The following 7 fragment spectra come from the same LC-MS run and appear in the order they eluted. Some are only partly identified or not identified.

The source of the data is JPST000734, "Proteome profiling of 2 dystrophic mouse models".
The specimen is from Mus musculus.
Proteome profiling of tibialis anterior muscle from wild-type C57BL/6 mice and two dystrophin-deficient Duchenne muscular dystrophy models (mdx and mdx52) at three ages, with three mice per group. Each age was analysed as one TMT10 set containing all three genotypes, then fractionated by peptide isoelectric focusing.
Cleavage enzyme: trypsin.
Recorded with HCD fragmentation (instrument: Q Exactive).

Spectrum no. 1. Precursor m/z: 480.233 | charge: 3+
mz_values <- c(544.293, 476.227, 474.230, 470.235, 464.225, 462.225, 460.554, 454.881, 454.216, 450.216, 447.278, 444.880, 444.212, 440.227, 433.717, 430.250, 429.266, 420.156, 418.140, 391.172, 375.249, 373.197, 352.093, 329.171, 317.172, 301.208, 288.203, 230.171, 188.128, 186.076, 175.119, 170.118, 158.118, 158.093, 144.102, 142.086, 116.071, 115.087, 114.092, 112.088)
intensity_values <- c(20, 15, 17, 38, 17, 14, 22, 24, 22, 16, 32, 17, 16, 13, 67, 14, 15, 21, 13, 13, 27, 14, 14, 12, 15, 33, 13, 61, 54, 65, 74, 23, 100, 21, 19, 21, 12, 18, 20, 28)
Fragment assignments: nothing assigned
Ranked matches: no confident match

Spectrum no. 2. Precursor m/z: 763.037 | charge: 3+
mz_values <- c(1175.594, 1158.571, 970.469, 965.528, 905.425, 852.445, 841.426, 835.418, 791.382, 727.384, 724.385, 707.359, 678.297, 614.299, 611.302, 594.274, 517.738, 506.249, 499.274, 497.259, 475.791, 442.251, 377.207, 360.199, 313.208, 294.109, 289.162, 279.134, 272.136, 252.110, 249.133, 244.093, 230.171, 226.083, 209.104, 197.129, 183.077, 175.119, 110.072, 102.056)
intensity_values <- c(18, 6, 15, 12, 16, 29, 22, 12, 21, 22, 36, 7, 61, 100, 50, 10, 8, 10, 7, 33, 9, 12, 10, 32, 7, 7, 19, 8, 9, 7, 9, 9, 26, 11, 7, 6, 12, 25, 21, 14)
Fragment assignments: y1 +R 175.119 | y2 +N 289.162 | y3 +A 360.199 | y4 +H 497.259 | y4 2+ 249.133 | y5 +N 611.302 | y6 +L 724.385 | y7 +Q 852.445 | y8 +I 965.528 | b1 +(+229.16)-M(+15.99) 377.207 | b2 +E 506.249 | b4 +GD 678.297 | b5 +L 791.382 | b6 +N 905.425 | y2-NH3 272.136 | y5-NH3 594.274 | y6-NH3 707.359 | y7-NH3 835.418 | b2-CH4SO 442.251 | b3-CH4SO 499.274 | b4-CH4SO 614.299 | b5-CH4SO 727.384 | b6-CH4SO 841.426 | internal-HA 209.104 | internal-NH 252.110 | immonium E 102.056 | immonium H 110.072 | intact tag 230.171
Ranked matches:
* (+229.16)-M(+15.99)EGDLNE(+14.02)ME(+14.02)IQLNHANR (60%)
* none of these (40%)

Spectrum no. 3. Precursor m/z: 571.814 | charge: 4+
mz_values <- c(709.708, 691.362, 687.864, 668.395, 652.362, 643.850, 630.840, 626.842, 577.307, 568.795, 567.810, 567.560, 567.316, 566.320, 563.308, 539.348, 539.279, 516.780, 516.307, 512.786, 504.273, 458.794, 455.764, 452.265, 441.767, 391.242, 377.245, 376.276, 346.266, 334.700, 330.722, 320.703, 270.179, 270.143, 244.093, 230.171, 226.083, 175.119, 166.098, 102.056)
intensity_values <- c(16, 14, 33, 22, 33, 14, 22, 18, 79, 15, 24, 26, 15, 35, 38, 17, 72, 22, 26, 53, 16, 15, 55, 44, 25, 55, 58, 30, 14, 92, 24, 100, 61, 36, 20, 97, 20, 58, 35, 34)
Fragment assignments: nothing assigned
Ranked matches: unassigned

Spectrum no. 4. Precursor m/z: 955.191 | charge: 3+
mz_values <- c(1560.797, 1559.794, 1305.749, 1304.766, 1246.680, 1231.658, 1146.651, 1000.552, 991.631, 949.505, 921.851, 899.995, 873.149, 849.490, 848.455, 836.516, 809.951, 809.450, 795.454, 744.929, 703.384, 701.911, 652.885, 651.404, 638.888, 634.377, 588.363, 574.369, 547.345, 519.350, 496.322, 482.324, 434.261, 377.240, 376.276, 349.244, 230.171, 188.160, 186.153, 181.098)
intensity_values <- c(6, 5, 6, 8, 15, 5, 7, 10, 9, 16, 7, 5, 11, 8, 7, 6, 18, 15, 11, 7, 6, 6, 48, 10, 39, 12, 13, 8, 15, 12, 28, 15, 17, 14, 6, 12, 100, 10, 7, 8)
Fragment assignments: y1 +K(+229.16) 376.276 | y4 +K(+100.02)ED 848.455 | y5 +T 949.505 | y8 +PTV 1246.680 | y11 +PSE 1559.794 | b1 +(+229.16)-F 377.240 | b2 +G 434.261 | b3 +L 547.345 | b4 +S 634.377 | b5 +K(+229.16) 991.631 | b5 2+ 496.322 | b7 2+ +PS 588.363 | b8 +E 1304.766 | b8 2+ 652.885 | b10 2+ +PS 744.929 | b11 2+ +E 809.450 | a1 349.244 | a3 519.350 | intact tag 230.171 | b11 2+ M+1 809.951 | y11 M+1 1560.797
Ranked matches:
* (+229.16)-FGLSK(+229.16)PSEPSEPTVTK(+100.02)EDK(+229.16) (90%)

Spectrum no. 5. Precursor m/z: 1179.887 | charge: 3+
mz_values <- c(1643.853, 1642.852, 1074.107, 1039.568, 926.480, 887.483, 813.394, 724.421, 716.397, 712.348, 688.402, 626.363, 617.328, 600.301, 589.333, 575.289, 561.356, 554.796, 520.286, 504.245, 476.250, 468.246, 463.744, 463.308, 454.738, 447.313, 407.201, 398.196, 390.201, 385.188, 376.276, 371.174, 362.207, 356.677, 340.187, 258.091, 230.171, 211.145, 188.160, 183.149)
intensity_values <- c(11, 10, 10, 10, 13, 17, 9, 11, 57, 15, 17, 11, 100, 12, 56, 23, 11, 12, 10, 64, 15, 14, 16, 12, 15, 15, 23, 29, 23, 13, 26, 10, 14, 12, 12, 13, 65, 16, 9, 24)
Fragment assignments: b3 +(+229.16)-ESE 575.289 | b4 +H 712.348 | b4 2+ 356.677 | b5 +T 813.394 | b5 2+ 407.201 | b6 +L 926.480 | b6 2+ 463.744 | b7 +L 1039.568 | b7 2+ 520.286 | b8 2+ +C(+57.02) 600.301 | y6-CH4SO 626.363 | b5-H2O 2+ 398.196 | b6-H2O 2+ 454.738 | internal-PLE 340.187 | internal-LC(+57.02)P 371.174 | internal-PLEQ 468.246 | intact tag 230.171
Ranked matches:
* (+229.16)-ESEHTLLC(+57.02)PLEQVPC(+57.02)LN(+0.98)SEYGC(+57.02)PLSM(+15.99)AR picked at isotope +1 (25%)
* (+229.16)-ESEHTLLC(+57.02)PLEQ(+0.98)VPC(+57.02)LNSEYGC(+57.02)PLSM(+15.99)AR picked at isotope +1 (25%)
* (+229.16)-ESEHTLLC(+57.02)PLEQVPC(+57.02)LNSEYGC(+57.02)PLSM(+15.99)AR picked at isotope +2 (5%)
* none of these (45%)
The extra dalton could be deamidation or an isotope peak.

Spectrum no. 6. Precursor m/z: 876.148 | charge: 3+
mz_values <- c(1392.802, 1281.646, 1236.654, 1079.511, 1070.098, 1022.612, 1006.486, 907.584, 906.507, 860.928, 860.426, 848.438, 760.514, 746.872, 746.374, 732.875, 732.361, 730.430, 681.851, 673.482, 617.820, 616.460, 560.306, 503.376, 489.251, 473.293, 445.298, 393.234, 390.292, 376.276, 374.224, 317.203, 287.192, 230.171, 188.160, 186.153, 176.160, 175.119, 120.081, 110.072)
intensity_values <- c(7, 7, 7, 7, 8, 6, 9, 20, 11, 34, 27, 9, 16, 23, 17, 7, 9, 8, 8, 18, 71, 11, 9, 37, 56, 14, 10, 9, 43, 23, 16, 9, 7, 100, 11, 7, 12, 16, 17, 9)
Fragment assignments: nothing assigned
Ranked matches: no peptide assigned

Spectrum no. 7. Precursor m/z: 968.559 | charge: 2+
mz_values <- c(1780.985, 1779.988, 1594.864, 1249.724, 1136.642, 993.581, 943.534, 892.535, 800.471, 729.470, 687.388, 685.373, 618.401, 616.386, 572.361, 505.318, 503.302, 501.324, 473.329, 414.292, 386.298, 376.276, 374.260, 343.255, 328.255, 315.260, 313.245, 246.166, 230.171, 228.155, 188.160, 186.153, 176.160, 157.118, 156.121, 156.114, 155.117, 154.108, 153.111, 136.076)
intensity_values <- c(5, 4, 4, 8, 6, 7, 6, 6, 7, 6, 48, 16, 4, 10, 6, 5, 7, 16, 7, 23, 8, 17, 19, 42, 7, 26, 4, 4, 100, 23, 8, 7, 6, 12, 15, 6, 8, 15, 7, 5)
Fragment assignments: y1 +K(+229.16) 376.276 | y3 +PE(+14.02) 616.386 | y4 +L 729.470 | y5 +Y 892.535 | y6 +T 993.581 | y7 +E(+14.02) 1136.642 | y8 +I 1249.724 | b1 +(+229.16)-L 343.255 | b2 +A 414.292 | b3 +S 501.324 | b4 +A 572.361 | b5 +D 687.388 | b6 +I 800.471 | b7 +E(+14.02) 943.534 | a1 315.260 | a2 386.298 | a3 473.329 | immonium Y 136.076 | intact tag 230.171
Ranked matches:
* (+229.16)-LASADIE(+14.02)TYLPE(+14.02)K(+229.16) (90%)